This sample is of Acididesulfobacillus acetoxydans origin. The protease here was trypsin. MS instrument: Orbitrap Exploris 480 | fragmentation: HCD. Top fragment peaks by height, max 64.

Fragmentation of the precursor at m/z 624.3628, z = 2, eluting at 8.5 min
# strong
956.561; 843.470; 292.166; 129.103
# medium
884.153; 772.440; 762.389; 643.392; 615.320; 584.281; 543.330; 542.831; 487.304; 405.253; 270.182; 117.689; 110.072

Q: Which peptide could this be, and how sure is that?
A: YKLAEGVRPSK
Confidence in the match: 0.99

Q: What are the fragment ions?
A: 487.304 is y4, 643.392 is y6, 772.440 is y7, 843.470 is y8, 956.561 is y9, 542.831 is y10++, 292.166 is b2, 405.253 is b3, 129.103 is y1-H2O